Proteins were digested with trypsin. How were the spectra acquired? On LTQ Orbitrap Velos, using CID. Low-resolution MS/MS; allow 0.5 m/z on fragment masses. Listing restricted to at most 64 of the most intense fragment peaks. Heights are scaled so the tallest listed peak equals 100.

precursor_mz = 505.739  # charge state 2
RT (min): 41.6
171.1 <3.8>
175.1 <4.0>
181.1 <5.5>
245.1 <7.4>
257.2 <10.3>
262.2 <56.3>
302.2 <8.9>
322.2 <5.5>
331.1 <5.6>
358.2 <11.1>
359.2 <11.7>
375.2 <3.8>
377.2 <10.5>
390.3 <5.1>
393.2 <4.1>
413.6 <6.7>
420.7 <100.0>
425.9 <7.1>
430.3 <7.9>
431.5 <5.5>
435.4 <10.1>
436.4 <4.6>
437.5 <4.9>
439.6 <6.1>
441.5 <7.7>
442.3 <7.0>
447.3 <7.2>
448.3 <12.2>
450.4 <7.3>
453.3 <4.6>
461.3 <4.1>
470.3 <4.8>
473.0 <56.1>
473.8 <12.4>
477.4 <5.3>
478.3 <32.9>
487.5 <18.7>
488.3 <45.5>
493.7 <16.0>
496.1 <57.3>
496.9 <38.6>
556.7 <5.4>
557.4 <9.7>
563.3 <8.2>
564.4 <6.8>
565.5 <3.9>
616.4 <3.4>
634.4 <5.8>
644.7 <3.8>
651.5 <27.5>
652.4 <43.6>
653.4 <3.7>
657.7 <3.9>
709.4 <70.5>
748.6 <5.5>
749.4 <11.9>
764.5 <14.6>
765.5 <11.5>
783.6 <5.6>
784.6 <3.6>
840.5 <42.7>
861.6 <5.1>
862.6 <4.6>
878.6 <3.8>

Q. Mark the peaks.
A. 420.7 y8++ | 709.4 y7 | 262.2 y2 | 488.3 b5-H2O or y5-NH3 | 652.4 y6 | 840.5 y8 | 448.3 y4 | 749.4 b8 | 359.2 b4 | 377.2 y3 | 302.2 b3 | 563.3 b6 | 430.3 y4-H2O | 477.4 y9++ | 175.1 y1 | 171.1 b2 | 653.4 y6 M+1 | 616.4 b7-H2O

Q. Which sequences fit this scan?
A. GIMGFGADSR [near certain, 99%]

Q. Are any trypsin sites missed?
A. None.

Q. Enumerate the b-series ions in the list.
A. b2, b3, b4, b6 and b8.

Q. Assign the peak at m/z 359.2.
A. That's b4 at m/z 359.2, in other words the first 4 residues (GIMG), charge 1+.

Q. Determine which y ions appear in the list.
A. y1, y2, y3, y4, y6, y7, y8 and y9.